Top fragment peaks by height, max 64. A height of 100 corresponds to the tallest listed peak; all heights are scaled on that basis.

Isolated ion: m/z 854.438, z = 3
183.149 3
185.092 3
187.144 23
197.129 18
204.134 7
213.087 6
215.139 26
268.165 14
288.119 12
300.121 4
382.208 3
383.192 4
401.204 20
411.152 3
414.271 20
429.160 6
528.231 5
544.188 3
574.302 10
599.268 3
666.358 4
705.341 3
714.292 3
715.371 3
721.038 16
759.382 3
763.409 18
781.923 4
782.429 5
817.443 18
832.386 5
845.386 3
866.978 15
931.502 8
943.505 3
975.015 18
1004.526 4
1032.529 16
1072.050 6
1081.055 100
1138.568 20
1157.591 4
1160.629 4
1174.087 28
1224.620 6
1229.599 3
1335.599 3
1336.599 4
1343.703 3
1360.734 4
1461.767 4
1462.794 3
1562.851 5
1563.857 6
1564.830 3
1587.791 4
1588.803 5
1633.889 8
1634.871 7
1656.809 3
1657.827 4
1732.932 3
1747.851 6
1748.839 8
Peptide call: LTADPDSEVATTSLRVSLMC(+57.02)PLGK [99%]
Modifications: carbamidomethylation on C20; Elemental formula: C108H185N29O38S2; Theoretical neutral mass: 2560.2877 Da; Intensity explained: 78%; Bond coverage: 17 of 23; Protein match: E3 SUMO-protein ligase PIAS3 (PIAS3, Q9Y6X2); Organism: Homo sapiens; Residues whose order the peaks leave open: S13-L14, V16-L18, P21-L22, G23-K24
Ions assigned: y2 (204.134), y4 (414.271), y5 (574.302), y6 (705.341), y9 (1004.526), y10 (1160.629), y12 (1360.734), y14 (1562.851), y14²⁺ (781.923), y15 (1633.889), y15²⁺ (817.443), y16 (1732.932), y16²⁺ (866.978), y17²⁺ (931.502), y18²⁺ (975.015), y19²⁺ (1032.529), y20²⁺ (1081.055), y21²⁺ (1138.568), y21³⁺ (759.382), y22²⁺ (1174.087), y23²⁺ (1224.620), b2 (215.139), b4 (401.204), y20-H2O²⁺ (1072.050), b2-H2O (197.129), b3-H2O (268.165), b4-H2O (383.192), a2 (187.144), int DP-CO (185.092), int DP (213.087), int TAD (288.119), int PDS (300.121), int PDSE (429.160), int PDSEV (528.231), int PDSEVA (599.268), y14²⁺ isotope (782.429), y14 isotope (1563.857)

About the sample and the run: The sample derives from Homo sapiens. The sample: strain: U2OS; treatment: hydroxyurea; time: 24 h; extract: His10-SUMO-2 conjugate purification (denaturing). The enzyme used for digestion was trypsin. Dissociation method: HCD.